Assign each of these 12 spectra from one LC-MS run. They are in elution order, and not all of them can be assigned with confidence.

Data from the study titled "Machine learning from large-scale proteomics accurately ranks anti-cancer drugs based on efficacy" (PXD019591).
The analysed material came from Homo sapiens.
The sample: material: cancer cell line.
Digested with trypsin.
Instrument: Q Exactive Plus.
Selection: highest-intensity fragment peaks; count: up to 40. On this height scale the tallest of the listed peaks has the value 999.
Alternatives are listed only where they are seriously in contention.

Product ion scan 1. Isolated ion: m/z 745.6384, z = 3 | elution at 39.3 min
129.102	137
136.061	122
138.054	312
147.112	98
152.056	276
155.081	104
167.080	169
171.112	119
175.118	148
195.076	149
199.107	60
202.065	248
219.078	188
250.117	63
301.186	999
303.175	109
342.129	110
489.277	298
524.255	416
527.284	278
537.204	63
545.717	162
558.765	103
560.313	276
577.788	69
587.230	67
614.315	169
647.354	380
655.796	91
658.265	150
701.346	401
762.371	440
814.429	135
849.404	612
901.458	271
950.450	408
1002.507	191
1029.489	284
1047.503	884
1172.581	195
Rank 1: MSPMGTASGSNS[+79.9663]PTSDSASVQR (75%); else MSPMGTASGS[+79.9663]NSPTSDSASVQR (10%)
The doubt is over which residue is modified.
Protein match: AN1-type zinc finger protein 5 (ZFAND5, O76080) | Protein positions: 47-68
Annotation for the leading candidate: {"y(10)+": 1047.503, "y(8)+": 849.404, "y(7)+": 762.371, "y(10)++": 524.255, "y(9)+": 950.450, "y(4)+": 489.277, "y(10)-H2O+": 1029.489, "y(5)+": 560.313, "b(2)+": 219.078, "b(7)-H2O+": 658.265, "y(1)+": 175.118, "int PT-CO": 171.112, "y(2)+": 303.175, "y(11)-H3PO4++": 558.765, "b(6)-H2O+": 587.230, "int PT": 199.107}

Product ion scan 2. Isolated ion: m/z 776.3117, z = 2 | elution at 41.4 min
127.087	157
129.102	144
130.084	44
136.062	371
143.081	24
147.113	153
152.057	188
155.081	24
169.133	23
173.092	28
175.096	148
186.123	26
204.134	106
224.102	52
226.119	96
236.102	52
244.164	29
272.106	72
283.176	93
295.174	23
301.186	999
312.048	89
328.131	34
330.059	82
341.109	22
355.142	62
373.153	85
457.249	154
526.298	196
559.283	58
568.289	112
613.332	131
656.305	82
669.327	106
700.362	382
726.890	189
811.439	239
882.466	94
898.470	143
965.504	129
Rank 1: AMS[+79.9663]TTS[+79.9663]ISSPQPGK (65%); else AMS[+79.9663]TT[+79.9663]SISSPQPGK (15%); else AMST[+79.9663]TS[+79.9663]ISSPQPGK (10%); else AMSTT[+79.9663]S[+79.9663]ISSPQPGK (5%)
The doubt is over which residue is modified.
Protein match: Drebrin-like protein (DBNL, Q9UJU6) | Protein positions: 267-280
Annotation for the leading candidate: {"y(3)+": 301.186, "y(7)+": 700.362, "y(5)+": 526.298, "int PG-CO": 127.087, "y(1)+": 147.113, "y(1)-H2O+": 129.102, "y(6)+": 613.332, "y(2)+": 204.134, "int PQ": 226.119, "y(9)-H3PO4+": 882.466, "y(3)-H2O+": 283.176, "b(4)-H3PO4+": 373.153, "b(3)-H3PO4+": 272.106, "y(1)-NH3+": 130.084, "y(2)-H2O+": 186.123, "int PG": 155.081}

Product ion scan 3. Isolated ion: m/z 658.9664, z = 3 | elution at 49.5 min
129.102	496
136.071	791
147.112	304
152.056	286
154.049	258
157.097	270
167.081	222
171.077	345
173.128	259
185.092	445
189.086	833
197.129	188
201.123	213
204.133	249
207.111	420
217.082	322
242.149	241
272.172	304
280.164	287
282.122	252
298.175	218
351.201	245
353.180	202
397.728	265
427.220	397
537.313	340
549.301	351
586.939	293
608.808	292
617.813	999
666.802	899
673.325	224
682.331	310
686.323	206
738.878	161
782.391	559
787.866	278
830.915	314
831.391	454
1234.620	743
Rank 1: SEPSLEPESFRS[+79.9663]PTFGK (70%); else SEPSLEPES[+79.9663]FRSPTFGK (25%)
The doubt is over which residue is modified.
Protein match: Palmitoyltransferase ZDHHC5 (ZDHHC5, Q9C0B5) | Protein positions: 398-414
Annotation for the leading candidate: {"y(11)-H3PO4++": 617.813, "y(11)++": 666.802, "a(2)+": 189.086, "y(11)-H3PO4+": 1234.620, "y(14)-H3PO4++": 782.391, "y(1)-H2O+": 129.102, "int PS": 185.092, "int EPSL": 427.220, "y(5)+": 549.301, "b(2)+": 217.082, "y(15)-H3PO4++": 830.915, "y(12)-H3PO4++": 682.331, "y(1)+": 147.112, "y(15)+++": 586.939, "int PSL-H2O": 280.164, "y(13)++": 787.866, "int PS-CO": 157.097, "int SL-CO": 173.128, "y(2)+": 204.133, "y(3)+": 351.201, "int PS-H2O": 167.081, "int PSL": 298.175, "int SL": 201.123, "y(13)-H3PO4++": 738.878}

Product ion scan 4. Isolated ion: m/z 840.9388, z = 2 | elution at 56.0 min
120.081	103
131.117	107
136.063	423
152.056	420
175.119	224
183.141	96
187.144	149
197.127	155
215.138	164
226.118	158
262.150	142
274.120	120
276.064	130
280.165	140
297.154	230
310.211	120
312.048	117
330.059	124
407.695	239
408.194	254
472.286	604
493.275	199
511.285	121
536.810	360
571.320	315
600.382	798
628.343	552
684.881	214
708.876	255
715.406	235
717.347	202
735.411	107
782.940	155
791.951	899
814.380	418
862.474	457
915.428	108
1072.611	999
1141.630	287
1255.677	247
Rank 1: LTLNS[+79.9663]PIFDKPLSR (99%)
Elemental formula: C73H122N19O24P | Theoretical neutral mass: 1679.8648 Da | Protein match: Cyclin-dependent kinase 16 (CDK16, Q00536) | Protein positions: 134-147
Annotation: {"y(9)+": 1072.611, "precursor-H3PO4++": 791.951, "y(5)+": 600.382, "y(4)+": 472.286, "y(11)-H3PO4++": 628.343, "y(7)+": 862.474, "y(9)++": 536.810, "y(10)-H3PO4++": 571.320, "y(10)-H3PO4+": 1141.630, "y(11)-H3PO4+": 1255.677, "y(6)+": 715.406, "y(1)+": 175.119, "y(12)-H3PO4++": 684.881, "b(2)+": 215.138, "b(2)-H2O+": 197.127, "a(2)+": 187.144, "y(2)+": 262.150, "b(5)-H3PO4+": 511.285, "b(3)-H2O+": 310.211, "y(13)-H3PO4++": 735.411, "imm. F": 120.081}

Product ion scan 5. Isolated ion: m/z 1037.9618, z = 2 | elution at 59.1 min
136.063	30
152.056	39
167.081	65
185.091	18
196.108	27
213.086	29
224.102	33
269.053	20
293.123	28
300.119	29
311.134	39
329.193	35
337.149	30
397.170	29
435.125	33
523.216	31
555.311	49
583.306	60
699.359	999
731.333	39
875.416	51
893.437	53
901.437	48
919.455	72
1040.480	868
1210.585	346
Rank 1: TS[+79.9663]PSPDSLGLPEDPC[+57.0215]LGPR (70%); else TSPS[+79.9663]PDSLGLPEDPC[+57.0215]LGPR (10%); else T[+79.9663]SPSPDSLGLPEDPC[+57.0215]LGPR (10%)
The doubt is over which residue is modified.
Protein match: Capping protein, Arp2/3 and myosin-I linker protein 2 (CARMIL2, Q6F5E8) | Protein positions: 1325-1343
Annotation for the leading candidate: {"y(6)+": 699.359, "y(9)+": 1040.480, "y(11)+": 1210.585, "int PS-H2O": 167.081, "int PDSLGL": 583.306, "y(3)+": 329.193, "b(4)-H2O+": 435.125, "int PD": 213.086, "int PSPD": 397.170, "int SPD": 300.119, "b(2)+": 269.053, "int PS": 185.091}

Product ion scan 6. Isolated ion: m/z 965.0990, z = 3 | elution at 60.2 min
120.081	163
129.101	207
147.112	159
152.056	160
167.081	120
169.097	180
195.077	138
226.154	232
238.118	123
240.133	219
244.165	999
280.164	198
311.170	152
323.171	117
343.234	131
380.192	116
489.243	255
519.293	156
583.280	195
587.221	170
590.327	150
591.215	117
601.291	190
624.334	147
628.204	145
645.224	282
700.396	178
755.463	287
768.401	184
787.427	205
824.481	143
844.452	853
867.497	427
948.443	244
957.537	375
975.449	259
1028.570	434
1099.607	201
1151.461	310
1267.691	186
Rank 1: TENGTC[+57.0215]PS[+79.9663]PPQPLS[+79.9663]PAAALGSGSAAAVPK (50%); else TENGT[+79.9663]C[+57.0215]PSPPQPLS[+79.9663]PAAALGSGSAAAVPK (20%); else T[+79.9663]ENGTC[+57.0215]PSPPQPLS[+79.9663]PAAALGSGSAAAVPK (15%)
The doubt is over which residue is modified.
Annotation for the leading candidate: {"y(2)+": 244.165, "y(10)+": 844.452, "y(12)+": 1028.570, "y(11)+": 957.537, "b(11)-H3PO4+": 1151.461, "b(6)-H2O+": 645.224, "y(2)-H2O+": 226.154, "int PAA": 240.133, "y(1)-H2O+": 129.101, "y(9)+": 787.427, "y(13)+": 1099.607, "y(15)+": 1267.691, "int PA": 169.097, "y(8)+": 700.396, "int PS[+79.9663]PPQ": 587.221, "y(1)+": 147.112, "int PAAA": 311.170, "y(3)+": 343.234, "int PPQ": 323.171}

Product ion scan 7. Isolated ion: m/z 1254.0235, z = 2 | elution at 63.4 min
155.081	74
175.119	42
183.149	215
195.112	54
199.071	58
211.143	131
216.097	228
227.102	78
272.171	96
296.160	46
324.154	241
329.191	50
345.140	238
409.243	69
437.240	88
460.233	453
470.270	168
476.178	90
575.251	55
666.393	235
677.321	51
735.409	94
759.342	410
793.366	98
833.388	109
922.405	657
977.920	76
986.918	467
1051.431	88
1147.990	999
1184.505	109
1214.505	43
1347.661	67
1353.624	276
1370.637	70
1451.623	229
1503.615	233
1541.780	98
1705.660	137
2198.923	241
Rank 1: LPPEPGLSDSYS[+79.9663]FDYPSDMGPR (65%); else LPPEPGLSDS[+79.9663]YSFDYPSDMGPR (30%)
The doubt is over which residue is modified.
Protein match: Isoform 2 of Ribonucleoprotein PTB-binding 1 (RAVER1, Q8IY67-2) | Protein positions: 574-595
Annotation for the leading candidate: {"y(8)+": 922.405, "y(18)-H3PO4++": 986.918, "y(4)+": 460.233, "y(7)+": 759.342, "int PPE": 324.154, "y(20)-H3PO4+": 2198.923, "y(13)-H3PO4+": 1503.615, "a(2)+": 183.149, "y(15)-H3PO4+": 1705.660, "b(2)+": 211.143, "y(10)+": 1184.505, "y(2)+": 272.171, "y(19)-H3PO4++": 1051.431, "b(4)+": 437.240, "int PE": 227.102, "int PG": 155.081, "a(4)+": 409.243, "y(5)+": 575.251, "int PP": 195.112, "y(3)+": 329.191, "y(1)+": 175.119}

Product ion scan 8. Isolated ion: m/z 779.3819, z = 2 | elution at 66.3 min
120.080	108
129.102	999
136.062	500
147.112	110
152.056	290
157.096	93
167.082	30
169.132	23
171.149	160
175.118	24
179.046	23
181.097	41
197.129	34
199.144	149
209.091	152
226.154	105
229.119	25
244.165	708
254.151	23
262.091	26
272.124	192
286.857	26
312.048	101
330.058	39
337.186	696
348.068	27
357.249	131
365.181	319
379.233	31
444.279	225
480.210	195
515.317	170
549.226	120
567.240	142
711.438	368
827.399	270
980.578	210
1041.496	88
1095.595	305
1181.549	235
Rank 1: [-17.0265]-QPGVDSLS[+79.9663]PVASLPK (90%); else [-17.0265]-QPGVDS[+79.9663]LSPVASLPK (5%)
The doubt is over which residue is modified.
Elemental formula: C66H109N16O25P | Theoretical neutral mass: 1556.7487 Da | Protein match: Zinc finger MYM-type protein 2 (ZMYM2, Q9UBW7) | Protein positions: 298-312
Annotation for the leading candidate: {"y(1)-H2O+": 129.102, "y(2)+": 244.165, "a(4)+": 337.186, "y(7)+": 711.438, "b(4)+": 365.181, "y(11)-H3PO4+": 1095.595, "y(4)+": 444.279, "y(10)-H3PO4+": 980.578, "b(5)+": 480.210, "int GVD": 272.124, "y(5)+": 515.317, "b(2)+": 209.091, "b(6)+": 567.240, "y(3)+": 357.249, "b(6)-H2O+": 549.226, "y(1)+": 147.112, "y(2)-H2O+": 226.154, "int GV": 157.096, "a(2)+": 181.097, "int PV": 197.129, "int PV-CO": 169.132, "int PGV": 254.151}

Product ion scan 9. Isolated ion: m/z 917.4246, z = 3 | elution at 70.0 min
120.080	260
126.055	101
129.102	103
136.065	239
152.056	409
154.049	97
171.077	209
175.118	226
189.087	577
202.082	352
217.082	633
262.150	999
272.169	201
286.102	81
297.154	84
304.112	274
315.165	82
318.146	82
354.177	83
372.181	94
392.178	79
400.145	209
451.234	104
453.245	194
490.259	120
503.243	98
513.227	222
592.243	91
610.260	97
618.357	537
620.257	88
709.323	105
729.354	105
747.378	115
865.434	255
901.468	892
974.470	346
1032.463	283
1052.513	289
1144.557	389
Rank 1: SESGGLGVSMVEYVLSSS[+79.9663]PADKLDSR (60%); else SESGGLGVSMVEYVLSS[+79.9663]SPADKLDSR (15%); else SESGGLGVSMVEYVLS[+79.9663]SSPADKLDSR (10%)
The doubt is over which residue is modified.
Protein match: Pumilio homolog 2 (PUM2, Q8TB72) | Protein positions: 85-110
Annotation for the leading candidate: {"y(2)+": 262.150, "y(8)+": 901.468, "b(2)+": 217.082, "a(2)+": 189.087, "y(5)+": 618.357, "y(11)-H3PO4+": 1144.557, "int SGG": 202.082, "y(18)++": 1032.463, "b(3)+": 304.112, "y(1)+": 175.118, "b(6)-H2O+": 513.227, "b(5)-H2O+": 400.145, "y(4)+": 490.259, "y(8)++": 451.234, "int VSM": 318.146, "int ADK": 315.165, "b(3)-H2O+": 286.102, "int VEY": 392.178}

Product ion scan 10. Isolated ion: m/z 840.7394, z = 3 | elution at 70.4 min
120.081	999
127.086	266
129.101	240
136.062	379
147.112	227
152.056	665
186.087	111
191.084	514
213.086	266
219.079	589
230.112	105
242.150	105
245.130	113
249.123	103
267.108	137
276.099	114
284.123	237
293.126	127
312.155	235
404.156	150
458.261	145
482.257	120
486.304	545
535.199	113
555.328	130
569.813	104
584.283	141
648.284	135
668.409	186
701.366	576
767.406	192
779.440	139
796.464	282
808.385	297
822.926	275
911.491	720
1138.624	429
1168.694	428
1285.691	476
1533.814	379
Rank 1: M[+15.9949]AGQMLLQTFFNIDQIS[+79.9663]PNKK (99%)
Elemental formula: C108H175N28O35PS2 | Theoretical neutral mass: 2519.1954 Da | Protein match: Caspase-4 (CASP4, P49662) | Protein positions: 67-87
Annotation: {"imm. F": 120.081, "y(8)-H3PO4+": 911.491, "b(2)+": 219.079, "y(4)+": 486.304, "a(2)+": 191.084, "y(11)-H3PO4+": 1285.691, "y(10)-H3PO4+": 1138.624, "y(13)-H3PO4+": 1533.814, "y(7)-H3PO4+": 796.464, "y(1)-H2O+": 129.101, "y(1)+": 147.112, "y(13)-H3PO4++": 767.406, "y(6)-H3PO4+": 668.409, "b(4)+": 404.156, "b(6)-CH4SO+": 584.283, "b(6)+": 648.284, "y(5)-H3PO4+": 555.328, "b(3)+": 276.099, "int ML": 245.130, "b(5)+": 535.199, "int GQ": 186.087, "int QT": 230.112, "int LQ": 242.150, "y(10)-H3PO4++": 569.813, "int TF": 249.123}
Probable second peptide in the scan: APDVVIGADTIVTVGGLILEKPVDK, 3+, precursor 840.48. Ions: b(3)+ 284.123, y(4)+ 458.261, b(5)+ 482.257, y(11)+ 1168.694

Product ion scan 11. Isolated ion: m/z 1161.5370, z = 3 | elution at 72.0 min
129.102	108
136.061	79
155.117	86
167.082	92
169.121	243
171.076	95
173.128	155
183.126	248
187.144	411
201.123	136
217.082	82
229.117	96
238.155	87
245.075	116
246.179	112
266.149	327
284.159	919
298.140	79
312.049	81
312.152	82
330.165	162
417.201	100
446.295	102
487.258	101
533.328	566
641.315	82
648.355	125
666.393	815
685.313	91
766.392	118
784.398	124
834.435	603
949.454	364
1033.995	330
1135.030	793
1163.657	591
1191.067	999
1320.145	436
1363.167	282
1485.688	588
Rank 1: LSTIDESGSILSDISFDKTDES[+79.9663]LDWDSSLVK (45%); else LSTIDESGSILSDIS[+79.9663]FDKTDESLDWDSSLVK (25%); else LSTIDESGSILSDISFDKT[+79.9663]DESLDWDSSLVK (20%)
The doubt is over which residue is modified.
Protein match: Rac GTPase-activating protein 1 (RACGAP1, Q9H0H5) | Protein positions: 143-173
Annotation for the leading candidate: {"b(3)-H2O+": 284.159, "y(20)-H3PO4++": 1135.030, "y(7)+": 834.435, "y(27)-H3PO4++": 1485.688, "y(5)+": 533.328, "y(24)-H3PO4++": 1320.145, "y(8)+": 949.454, "y(18)-H3PO4++": 1033.995, "int TID": 330.165, "a(2)+": 173.128, "b(2)+": 201.123, "y(6)+": 648.355, "int DE": 245.075, "y(2)+": 246.179, "y(1)-H2O+": 129.102, "y(4)+": 446.295, "int ID": 229.117, "int TID-H2O": 312.152, "int ES": 217.082, "b(6)-H2O+": 641.315}

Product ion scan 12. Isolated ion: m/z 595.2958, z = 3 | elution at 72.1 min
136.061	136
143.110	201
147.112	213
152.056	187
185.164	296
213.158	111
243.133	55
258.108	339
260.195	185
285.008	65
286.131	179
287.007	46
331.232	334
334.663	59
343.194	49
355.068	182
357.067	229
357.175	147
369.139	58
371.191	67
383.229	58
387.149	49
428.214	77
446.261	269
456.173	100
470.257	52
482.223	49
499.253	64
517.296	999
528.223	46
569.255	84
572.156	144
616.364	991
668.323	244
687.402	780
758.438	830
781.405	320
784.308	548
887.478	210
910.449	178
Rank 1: VLS[+79.9663]TSTDLEAAVADALK (45%); else VLSTS[+79.9663]TDLEAAVADALK (25%); else VLST[+79.9663]STDLEAAVADALK (20%); else VLSTST[+79.9663]DLEAAVADALK (10%)
The doubt is over which residue is modified.
Protein match: CLIP-associating protein 1 (CLASP1, Q7Z460) | Protein positions: 793-809
Annotation for the leading candidate: {"y(5)+": 517.296, "y(6)+": 616.364, "y(8)+": 758.438, "y(7)+": 687.402, "b(7)+": 784.308, "int ADA": 258.108, "y(3)+": 331.232, "a(2)+": 185.164, "y(4)+": 446.261, "y(1)+": 147.112, "y(9)+": 887.478, "y(2)+": 260.195, "int AVAD": 357.175, "b(2)+": 213.158, "int EAAV": 371.191, "b(4)-H3PO4+": 383.229, "int LE": 243.133, "b(5)-H3PO4+": 470.257}